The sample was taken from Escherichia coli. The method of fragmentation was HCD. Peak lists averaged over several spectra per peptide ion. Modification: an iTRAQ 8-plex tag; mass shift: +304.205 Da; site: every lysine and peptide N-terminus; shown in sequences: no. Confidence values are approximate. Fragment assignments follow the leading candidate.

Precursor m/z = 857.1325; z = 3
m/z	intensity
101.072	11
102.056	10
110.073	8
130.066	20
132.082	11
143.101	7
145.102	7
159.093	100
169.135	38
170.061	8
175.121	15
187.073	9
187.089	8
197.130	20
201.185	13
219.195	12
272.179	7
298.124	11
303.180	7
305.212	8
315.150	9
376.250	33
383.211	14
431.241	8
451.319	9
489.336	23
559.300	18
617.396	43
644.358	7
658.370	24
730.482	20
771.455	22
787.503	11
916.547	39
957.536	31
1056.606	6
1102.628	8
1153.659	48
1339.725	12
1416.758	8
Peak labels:
ion	m/z
y1 +R	175.121
y2 +Q	303.180
y3 +Q	431.241
y4 +Q	559.300
y5 +V	658.370
y6 +L	771.455
y7 +W	957.536
y8 +V	1056.606
y9 +P	1153.659
y11 +GE	1339.725
b1 +A	376.250
b2 +L	489.336
b3 +Q	617.396
b4 +I	730.482
b5 +G	787.503
b6 +E	916.547
b7 +W	1102.628
b10 +QGE	1416.758
int. PV-CO	169.135
int. GE	187.073
int. PV	197.130
int. WQ	315.150
int. PVW	383.211
immonium Q	101.072
immonium E	102.056
immonium W	159.093
tag ion	305.212
Sequences that fit:
1. ALQIGEWQGEPVWLVQQQR (prob. 99%)
Formula: C110[13C]7H181N32[15N]O32; Protein match: NAD-capped RNA hydrolase NudC (nudC, P32664); Position in protein: 43-61; Order not shown by the fragments: G9-E10